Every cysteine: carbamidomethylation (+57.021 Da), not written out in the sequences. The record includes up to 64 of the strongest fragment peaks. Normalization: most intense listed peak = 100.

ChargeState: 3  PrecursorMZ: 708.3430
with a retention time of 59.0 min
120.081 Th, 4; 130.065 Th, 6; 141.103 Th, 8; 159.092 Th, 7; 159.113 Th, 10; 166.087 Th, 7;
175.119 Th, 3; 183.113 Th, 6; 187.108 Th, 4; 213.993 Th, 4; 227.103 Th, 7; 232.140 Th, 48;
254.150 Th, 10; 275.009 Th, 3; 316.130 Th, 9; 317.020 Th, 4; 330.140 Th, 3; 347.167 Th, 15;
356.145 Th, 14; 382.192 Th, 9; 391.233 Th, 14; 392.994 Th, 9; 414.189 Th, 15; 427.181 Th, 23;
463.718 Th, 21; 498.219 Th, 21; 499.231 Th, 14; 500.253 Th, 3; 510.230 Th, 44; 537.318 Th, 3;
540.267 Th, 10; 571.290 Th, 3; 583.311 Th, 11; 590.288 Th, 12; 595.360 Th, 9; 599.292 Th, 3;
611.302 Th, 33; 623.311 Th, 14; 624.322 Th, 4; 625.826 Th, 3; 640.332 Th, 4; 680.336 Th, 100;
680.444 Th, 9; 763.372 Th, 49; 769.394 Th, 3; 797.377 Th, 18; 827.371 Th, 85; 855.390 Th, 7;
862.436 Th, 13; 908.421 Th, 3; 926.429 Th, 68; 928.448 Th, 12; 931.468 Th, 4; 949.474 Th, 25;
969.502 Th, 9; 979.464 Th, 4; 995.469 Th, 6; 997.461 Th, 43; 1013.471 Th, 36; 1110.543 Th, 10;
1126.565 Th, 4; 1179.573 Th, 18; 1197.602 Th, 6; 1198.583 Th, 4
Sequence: APEEAIWEALSVM(ox)GLYDGR, probability 0.99
Mods: oxidation on M13 | Molecular formula: C94H143N23O31S | Theoretical neutral mass: 2122.0041 Da | Intensity explained: 83% | Backbone bonds with an ion: 15 of 18 | Protein: Melanoma-associated antigen 8 (MAGEA8, P43361) | Protein's organism: Homo sapiens | Measured neutral mass: 2122.007 Da | Order taken from the database: A1-E4
Peak labels: {"141.103": "a2", "159.092": "immonium W", "159.113": "internal-SV-CO", "175.119": "y1", "187.108": "internal-SV", "227.103": "internal-PE", "232.140": "y2", "316.130": "internal-WE", "330.140": "y3-NH3", "347.167": "y3", "356.145": "internal-PEE", "382.192": "y7-CH4SO++", "414.189": "y7++", "427.181": "b4", "463.718": "y8++", "498.219": "b5", "500.253": "internal-EAIW", "510.230": "y4", "540.267": "internal-PEEAI", "583.311": "a6", "590.288": "y11-H2O++", "611.302": "b6", "623.311": "y5", "680.336": "y6", "763.372": "y7-CH4SO", "797.377": "b7", "827.371": "y7", "862.436": "y8-CH4SO", "908.421": "b8-H2O", "926.429": "b8", "949.474": "y9-CH4SO", "995.469": "y9-H2O", "997.461": "b9", "1013.471": "y9", "1110.543": "b10", "1126.565": "y10", "1179.573": "b11-H2O"}

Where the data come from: The sample analysed here came from Homo sapiens. The digesting enzyme was trypsin. Peptides were fragmented with HCD.